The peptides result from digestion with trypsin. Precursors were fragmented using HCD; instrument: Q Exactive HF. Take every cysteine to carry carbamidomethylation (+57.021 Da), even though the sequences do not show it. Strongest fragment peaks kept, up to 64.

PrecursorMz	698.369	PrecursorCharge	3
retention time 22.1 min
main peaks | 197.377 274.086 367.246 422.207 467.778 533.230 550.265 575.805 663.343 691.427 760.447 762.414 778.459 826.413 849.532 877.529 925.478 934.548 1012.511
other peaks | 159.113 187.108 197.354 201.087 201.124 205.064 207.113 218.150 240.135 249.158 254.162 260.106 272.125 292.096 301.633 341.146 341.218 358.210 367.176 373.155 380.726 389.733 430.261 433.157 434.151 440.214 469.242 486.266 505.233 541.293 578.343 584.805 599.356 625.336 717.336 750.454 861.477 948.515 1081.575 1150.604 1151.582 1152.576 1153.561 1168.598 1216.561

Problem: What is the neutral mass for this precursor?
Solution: Multiplying (m/z − 1.00728) by 3 gives a neutral mass of 2092.085 Da.

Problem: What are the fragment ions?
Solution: 218.150 is y2 +AK | 422.207 is y4 +GM(ox) | 550.265 is y5 +Q | 663.343 is y6 +I | 826.413 is y7 +Y | 925.478 is y8 +V | 1012.511 is y9 +S | 1216.561 is y11 +GM(ox) | 254.162 is b2 +RP | 367.246 is b3 +I | 578.343 is b6 +PGG | 691.427 is b7 +L | 778.459 is b8 +S | 389.733 is b8++ | 877.529 is b9 +V | 934.548 is b10 +G | 467.778 is b10++ | 1081.575 is b11 +M(ox) | 541.293 is b11++ | 1168.598 is b12 +S | 584.805 is b12++ | 201.124 is y2-NH3 | 358.210 is y4-CH4SO | 486.266 is y5-CH4SO | 533.230 is y5-NH3 | 599.356 is y6-CH4SO | 762.414 is y7-CH4SO | 948.515 is y9-CH4SO | 1152.576 is y11-CH4SO | 760.447 is b8-H2O | 380.726 is b8-H2O++ | 430.261 is b9-H2O++ | 1150.604 is b12-H2O | 1151.582 is b12-NH3 | 575.805 is b12-H2O++ | 625.336 is b13-H2O++ | 849.532 is a9 | 159.113 is internal SV-CO | 187.108 is internal SV | 205.064 is internal GM(ox) | 274.086 is internal GM(ox)S-H2O | 292.096 is internal GM(ox)S

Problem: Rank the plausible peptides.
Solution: RPIPGGLSVGM(ox)SVYIQGM(ox)AK [very high]